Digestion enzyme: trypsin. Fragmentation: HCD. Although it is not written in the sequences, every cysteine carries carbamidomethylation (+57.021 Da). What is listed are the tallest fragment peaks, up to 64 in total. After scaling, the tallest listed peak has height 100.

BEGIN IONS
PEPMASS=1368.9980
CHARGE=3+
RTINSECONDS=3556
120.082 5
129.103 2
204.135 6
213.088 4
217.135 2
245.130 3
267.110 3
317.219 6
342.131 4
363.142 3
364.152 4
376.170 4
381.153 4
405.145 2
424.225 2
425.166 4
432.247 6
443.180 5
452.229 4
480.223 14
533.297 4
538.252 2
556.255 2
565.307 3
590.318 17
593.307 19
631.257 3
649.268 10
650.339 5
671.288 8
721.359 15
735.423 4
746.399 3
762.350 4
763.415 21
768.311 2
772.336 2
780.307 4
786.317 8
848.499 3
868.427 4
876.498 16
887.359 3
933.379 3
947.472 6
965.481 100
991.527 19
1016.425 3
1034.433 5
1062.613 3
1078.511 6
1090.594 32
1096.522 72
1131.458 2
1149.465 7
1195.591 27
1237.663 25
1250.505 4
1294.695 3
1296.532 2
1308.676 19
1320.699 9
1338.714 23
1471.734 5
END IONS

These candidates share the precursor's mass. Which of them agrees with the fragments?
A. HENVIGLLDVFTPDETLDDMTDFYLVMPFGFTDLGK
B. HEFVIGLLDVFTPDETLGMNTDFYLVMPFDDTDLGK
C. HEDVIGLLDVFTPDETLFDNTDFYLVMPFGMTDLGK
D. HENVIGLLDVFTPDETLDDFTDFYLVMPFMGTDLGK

HENVIGLLDVFTPDETLDDFTDFYLVMPFMGTDLGK, choice D.

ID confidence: 0.99
Annotated peaks: {"y9": 965.481, "y10": 1096.522, "b10": 1090.594, "y11": 1195.591, "b11": 1237.663, "b12": 1338.714, "b7": 763.415, "b9": 991.527, "b5": 593.307, "y12": 1308.676, "y6": 590.318, "b8": 876.498, "y7": 721.359, "b4": 480.223, "internal-PFMGTD": 649.268, "b12-H2O": 1320.699, "internal-PDETLD": 671.288, "y4": 432.247, "y3": 317.219, "y10-H2O": 1078.511, "y2": 204.135, "internal-TPDE": 443.180, "y13": 1471.734, "immonium F": 120.082, "y8": 868.427, "internal-MPF": 376.170, "internal-PDE": 342.131, "b3": 381.153, "a7": 735.423, "internal-DFT": 364.152, "a4": 452.229, "y5": 533.297, "internal-PD": 213.088, "b2": 267.110, "b3-H2O": 363.142, "internal-PF": 245.130, "a8": 848.499, "internal-MGTD": 405.145, "internal-PF-CO": 217.135, "y1-H2O": 129.103, "internal-FYL": 424.225}